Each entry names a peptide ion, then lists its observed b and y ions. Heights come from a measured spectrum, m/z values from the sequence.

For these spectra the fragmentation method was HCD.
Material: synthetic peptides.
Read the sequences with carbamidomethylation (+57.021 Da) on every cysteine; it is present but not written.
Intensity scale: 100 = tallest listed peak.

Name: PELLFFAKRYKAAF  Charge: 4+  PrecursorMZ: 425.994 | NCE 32
166.086 47 y1
227.103 72 b2
237.123 13 y2
340.187 100 b3
367.878 3 y9³⁺
368.218 3 b9³⁺
416.901 3 y10³⁺
442.261 10 y7²⁺
453.271 27 b4
477.780 53 y8²⁺
488.950 1 b12³⁺
551.314 63 y9²⁺
551.824 40 b9²⁺
600.339 6 b5
624.848 26 y10²⁺
681.390 7 y11²⁺
697.403 2 b11²⁺
755.420 5 y6
883.515 5 y7
954.552 9 y8
1101.620 3 y9
1102.641 1 b9

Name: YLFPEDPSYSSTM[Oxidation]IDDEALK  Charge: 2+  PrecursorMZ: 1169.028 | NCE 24
147.113 2 y1
260.197 2 y2
277.155 19 b2
331.234 2 y3
424.223 6 b3
460.277 2 y4
575.304 2 y5
650.318 2 b5
690.330 3 y6
765.345 11 b6
786.859 6 y14²⁺
803.415 2 y7
844.372 3 y15²⁺
950.450 1 y8
957.420 100 y17²⁺
1030.954 45 y18²⁺
1051.498 2 y9
1112.494 3 b9
1138.530 4 y10
1225.562 8 y11
1388.625 3 y12
1475.657 2 y13
1572.710 23 y14
1687.737 4 y15
1816.779 1 y16
1913.832 7 y17

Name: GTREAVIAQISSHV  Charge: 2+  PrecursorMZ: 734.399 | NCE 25
255.145 39 y2
342.177 19 y3
429.209 27 y4
542.293 19 y5
614.326 12 b6
670.352 12 y6
675.860 100 b13²⁺
705.889 10 y13²⁺
727.410 16 b7
741.389 18 y7
798.447 16 b8
854.473 10 y8
926.505 17 b9
1039.589 26 b10
1126.621 19 b11
1213.654 38 b12

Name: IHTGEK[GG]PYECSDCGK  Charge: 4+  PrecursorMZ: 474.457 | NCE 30
147.113 21 y1
204.134 25 y2
240.100 9 y4²⁺
251.150 69 b2
352.198 17 b3
363.631 14 y6²⁺
364.165 63 y3
390.704 30 b6²⁺
409.219 17 b4
439.230 12 b7²⁺
479.192 56 y4
520.762 23 b8²⁺
538.262 24 b5
558.210 59 y9²⁺
566.224 100 y5
585.283 28 b9²⁺
726.255 50 y6
780.400 20 b6
855.297 20 y7
1018.360 15 y8

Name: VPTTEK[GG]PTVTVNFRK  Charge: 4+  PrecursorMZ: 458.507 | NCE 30
147.113 11 y1
197.128 12 b2
282.666 2 y4²⁺
298.176 6 b3
303.214 2 y2
332.200 4 y5²⁺
354.542 24 y9³⁺
382.724 15 y6²⁺
385.706 5 b6²⁺
399.224 6 b4
432.259 17 y7²⁺
434.232 4 b7²⁺
450.282 8 y3
482.782 16 y8²⁺
484.756 6 b8²⁺
511.951 3 y12³⁺
528.266 10 b5
531.309 100 y9²⁺
545.634 2 y13³⁺
564.325 38 y4
577.984 18 y14³⁺
652.378 9 y10²⁺
663.394 24 y5
716.899 3 y11²⁺
764.441 52 y6
767.423 6 y12²⁺
770.404 5 b6
817.947 5 y13²⁺
863.510 19 y7
964.557 11 y8
968.505 2 b8
1061.610 12 y9

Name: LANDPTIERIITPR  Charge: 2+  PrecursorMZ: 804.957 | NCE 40
175.119 19 y1
185.128 9 b2
272.172 12 y2
299.171 3 b3
373.219 5 y3
414.198 3 b4
442.769 2 y7²⁺
486.303 5 y4
549.835 2 y9²⁺
598.362 100 y10²⁺
599.388 7 y5
755.489 1 y6
1010.527 3 b9

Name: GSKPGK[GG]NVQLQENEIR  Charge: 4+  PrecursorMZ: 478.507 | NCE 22
145.061 4 b2
175.119 16 y1
266.148 7 y4²⁺
273.156 12 b3
288.203 41 y2
294.831 3 b8³⁺
330.669 5 y5²⁺
335.188 5 b6²⁺
337.517 18 b9³⁺
370.208 4 b4
375.212 6 b10³⁺
392.209 8 b7²⁺
394.698 7 y6²⁺
417.246 43 y3
417.898 11 b11³⁺
427.230 4 b5
441.743 22 b8²⁺
451.241 12 y7²⁺
460.913 7 b12³⁺
505.773 80 b9²⁺
515.270 11 y8²⁺
531.289 96 y4
541.941 5 b14³⁺
562.315 82 b10²⁺
589.655 4 y14³⁺
626.344 57 b11²⁺
660.331 100 y5
669.368 5 b6
690.865 24 b12²⁺
747.887 11 b13²⁺
788.390 16 y6
901.474 7 y7
1010.538 4 b9

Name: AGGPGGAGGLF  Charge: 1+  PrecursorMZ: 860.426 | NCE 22
340.162 2 b5
397.183 6 b6
464.250 4 y5
468.220 34 b7
521.272 6 y6
525.242 10 b8
582.263 11 b9
675.346 29 y8
695.347 100 b10
732.367 32 y9
789.389 3 y10

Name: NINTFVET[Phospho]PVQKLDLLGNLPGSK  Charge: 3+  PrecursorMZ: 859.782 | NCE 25
147.113 3 y1
228.134 46 b2
342.177 14 b3
388.219 26 y4
443.225 14 b4
501.303 4 y5
590.293 9 b5
615.346 8 y6
672.367 47 y7
689.362 12 b6
785.452 14 y8
789.964 25 y15²⁺
840.406 12 b14²⁺
880.471 11 y16²⁺
898.536 9 y9
944.993 27 y17²⁺
994.527 51 y18²⁺
1013.563 15 y10
1039.022 5 b18²⁺
1068.061 45 y19²⁺
1118.585 31 y20²⁺
1126.647 9 y11
1175.606 100 y21²⁺